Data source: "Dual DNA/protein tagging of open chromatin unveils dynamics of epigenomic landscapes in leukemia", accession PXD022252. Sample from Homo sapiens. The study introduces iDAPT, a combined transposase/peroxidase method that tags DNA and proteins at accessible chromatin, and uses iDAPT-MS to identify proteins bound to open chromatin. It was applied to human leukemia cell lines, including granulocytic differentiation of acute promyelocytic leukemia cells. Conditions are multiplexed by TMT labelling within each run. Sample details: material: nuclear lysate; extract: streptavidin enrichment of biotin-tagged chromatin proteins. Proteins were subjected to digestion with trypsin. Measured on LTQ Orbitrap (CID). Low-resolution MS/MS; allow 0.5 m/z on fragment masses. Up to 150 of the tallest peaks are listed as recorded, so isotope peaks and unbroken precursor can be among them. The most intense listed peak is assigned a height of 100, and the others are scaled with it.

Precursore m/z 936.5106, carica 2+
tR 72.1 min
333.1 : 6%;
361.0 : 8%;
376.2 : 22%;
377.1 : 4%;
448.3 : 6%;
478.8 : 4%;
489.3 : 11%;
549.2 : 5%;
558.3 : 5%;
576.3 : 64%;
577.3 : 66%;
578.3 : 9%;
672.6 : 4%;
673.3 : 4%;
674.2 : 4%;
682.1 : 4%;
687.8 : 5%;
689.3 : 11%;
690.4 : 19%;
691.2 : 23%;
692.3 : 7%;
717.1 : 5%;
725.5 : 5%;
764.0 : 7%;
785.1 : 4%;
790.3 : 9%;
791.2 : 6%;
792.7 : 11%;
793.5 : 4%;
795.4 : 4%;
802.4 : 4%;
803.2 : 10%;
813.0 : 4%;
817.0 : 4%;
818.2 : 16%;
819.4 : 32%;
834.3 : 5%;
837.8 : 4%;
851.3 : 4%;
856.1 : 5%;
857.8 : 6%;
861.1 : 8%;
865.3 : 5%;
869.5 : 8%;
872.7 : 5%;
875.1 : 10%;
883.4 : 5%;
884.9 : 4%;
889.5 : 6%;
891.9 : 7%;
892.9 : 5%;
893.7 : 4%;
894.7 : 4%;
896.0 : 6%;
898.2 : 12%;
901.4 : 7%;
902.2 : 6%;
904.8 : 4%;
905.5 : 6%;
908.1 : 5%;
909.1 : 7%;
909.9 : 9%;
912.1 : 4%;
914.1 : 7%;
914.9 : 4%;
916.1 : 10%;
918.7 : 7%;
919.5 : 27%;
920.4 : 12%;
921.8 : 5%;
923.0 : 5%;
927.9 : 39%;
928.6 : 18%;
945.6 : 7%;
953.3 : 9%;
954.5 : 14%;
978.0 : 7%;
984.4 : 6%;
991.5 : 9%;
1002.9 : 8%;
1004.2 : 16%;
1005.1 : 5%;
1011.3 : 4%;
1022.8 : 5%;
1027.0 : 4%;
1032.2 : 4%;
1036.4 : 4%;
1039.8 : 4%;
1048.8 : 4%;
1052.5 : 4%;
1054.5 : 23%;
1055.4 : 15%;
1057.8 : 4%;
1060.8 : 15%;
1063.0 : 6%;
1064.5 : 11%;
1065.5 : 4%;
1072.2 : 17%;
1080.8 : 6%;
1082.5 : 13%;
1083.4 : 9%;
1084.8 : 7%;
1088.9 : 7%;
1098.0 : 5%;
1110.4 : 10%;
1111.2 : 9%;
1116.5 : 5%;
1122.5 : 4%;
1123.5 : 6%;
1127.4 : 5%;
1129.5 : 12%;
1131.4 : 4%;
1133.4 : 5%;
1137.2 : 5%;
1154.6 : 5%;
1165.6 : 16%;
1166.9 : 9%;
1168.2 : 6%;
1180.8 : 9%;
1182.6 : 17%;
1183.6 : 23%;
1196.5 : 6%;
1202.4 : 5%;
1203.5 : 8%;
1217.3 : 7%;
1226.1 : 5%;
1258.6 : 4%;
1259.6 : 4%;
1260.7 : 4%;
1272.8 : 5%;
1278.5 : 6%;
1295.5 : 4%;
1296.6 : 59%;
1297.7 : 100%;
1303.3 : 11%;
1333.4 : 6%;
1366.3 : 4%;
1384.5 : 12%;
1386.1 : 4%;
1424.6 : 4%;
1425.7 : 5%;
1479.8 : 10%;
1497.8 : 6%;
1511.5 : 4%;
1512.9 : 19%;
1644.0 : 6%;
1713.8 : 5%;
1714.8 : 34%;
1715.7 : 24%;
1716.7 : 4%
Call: [+229.1629]-MSELQTYVDSLK[+229.1629]
P(correct): 0.99
Precursor mass error: -2.6 ppm | Intensity explained: 36% | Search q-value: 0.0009 | Taxon: Homo sapiens | Order taken from the database: M1-S2
Fragment assignments:
y1: 376.2
y2: 489.3
y3: 576.3
y4: 691.2
y6: 953.3
y7: 1054.5
y8: 1182.6
b2: 448.3
b3: 577.3
b4: 690.4
b5: 818.2
b6: 919.5
b7: 1082.5
b9: 1296.6
y3-H2O: 558.3
y8-NH3: 1165.6
b6-H2O: 901.4
b7-H2O: 1064.5
b9-H2O: 1278.5
b11-NH3: 1479.8
a3: 549.2
a5 or y5: 790.3
precursor-H2O 2+: 927.9
y1 13C: 377.1
b3 13C: 578.3
y4 13C: 692.3
b6 13C: 920.4
y7 13C: 1055.4
b7 13C: 1083.4